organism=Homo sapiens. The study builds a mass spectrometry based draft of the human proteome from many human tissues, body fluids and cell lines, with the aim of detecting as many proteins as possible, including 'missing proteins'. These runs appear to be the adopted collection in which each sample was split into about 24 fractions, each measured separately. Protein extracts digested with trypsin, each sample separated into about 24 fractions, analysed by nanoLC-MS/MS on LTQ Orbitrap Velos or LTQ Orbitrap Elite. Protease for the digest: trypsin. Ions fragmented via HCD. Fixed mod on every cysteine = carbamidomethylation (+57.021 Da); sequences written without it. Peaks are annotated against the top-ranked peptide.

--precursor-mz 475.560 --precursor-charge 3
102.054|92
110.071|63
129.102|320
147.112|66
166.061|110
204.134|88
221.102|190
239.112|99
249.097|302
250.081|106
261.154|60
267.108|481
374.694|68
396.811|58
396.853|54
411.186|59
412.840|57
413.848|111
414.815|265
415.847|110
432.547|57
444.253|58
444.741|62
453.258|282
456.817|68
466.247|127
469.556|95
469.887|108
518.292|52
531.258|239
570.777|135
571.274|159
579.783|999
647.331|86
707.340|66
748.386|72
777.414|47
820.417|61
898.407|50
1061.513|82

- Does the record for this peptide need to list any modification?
  No.

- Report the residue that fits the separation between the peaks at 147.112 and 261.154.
  The two peaks differ by 114.042; this matches asparagine (N), residue mass 114.043.

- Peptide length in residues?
  A total of 12 residues.

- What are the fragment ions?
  {"147.112": "y1", "261.154": "y2", "518.292": "y4", "647.331": "y5", "748.386": "y6", "374.694": "y6++", "1061.513": "y9", "531.258": "y9++", "579.783": "y10++", "432.547": "y11+++", "267.108": "b2", "129.102": "y1-H2O", "570.777": "y10-H2O++", "571.274": "y10-NH3++", "249.097": "b2-H2O", "102.054": "a1", "239.112": "a2", "469.556": "precursor-H2O+++", "469.887": "precursor-NH3+++", "411.186": "internal PPSE", "110.071": "imm(H)"}

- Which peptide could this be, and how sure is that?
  {"EHPPSETEEKNK": "99%"}